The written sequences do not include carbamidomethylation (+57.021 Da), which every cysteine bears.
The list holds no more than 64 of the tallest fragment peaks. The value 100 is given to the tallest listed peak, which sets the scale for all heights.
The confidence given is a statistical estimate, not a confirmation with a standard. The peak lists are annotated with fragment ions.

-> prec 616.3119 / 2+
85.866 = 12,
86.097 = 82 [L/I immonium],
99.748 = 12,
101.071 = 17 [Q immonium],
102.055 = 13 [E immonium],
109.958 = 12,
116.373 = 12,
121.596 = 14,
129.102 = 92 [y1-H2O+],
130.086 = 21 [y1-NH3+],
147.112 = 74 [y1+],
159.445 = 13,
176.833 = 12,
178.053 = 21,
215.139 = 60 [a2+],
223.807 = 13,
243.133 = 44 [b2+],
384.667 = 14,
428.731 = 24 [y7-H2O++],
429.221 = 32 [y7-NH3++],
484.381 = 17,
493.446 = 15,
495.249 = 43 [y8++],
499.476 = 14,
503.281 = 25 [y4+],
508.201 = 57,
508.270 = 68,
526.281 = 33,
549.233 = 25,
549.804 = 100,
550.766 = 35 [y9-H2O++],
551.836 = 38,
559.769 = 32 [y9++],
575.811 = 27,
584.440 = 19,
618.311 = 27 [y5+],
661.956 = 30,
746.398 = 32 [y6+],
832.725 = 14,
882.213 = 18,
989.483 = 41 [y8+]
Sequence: LEDQKDENIK
Chance of being right: 99%
Modifications: none
Formula: C51H86N14O21
Calculated mass: 1230.6092 Da
Precursor mass error: +0.0 ppm
Cleavages seen: 6 of 9
From protein: DUF4292 domain-containing protein (SAMN05444388_101880, A0A1M5HJ96)
Residues: 163-172
Protein's organism: Flavobacterium johnsoniae
Precursor neutral mass: 1230.609 Da
Residues whose order the peaks leave open: D3-Q4, E7-I9

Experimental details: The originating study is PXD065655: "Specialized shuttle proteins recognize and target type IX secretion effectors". Species of origin: Flavobacterium johnsoniae. Conditions of this sample: strain: CJ1827 (streptomycin-resistant derivative of ATCC 17061); material: cell lysate; medium: Casitone Yeast Extract (CYE); extract: anti-GFP co-immunoprecipitation after DSSO cross-linking. Proteins were digested with trypsin. Run on Q Exactive Plus. Fragment m/z values are singly charged equivalents where a charge could be assigned, and as recorded otherwise.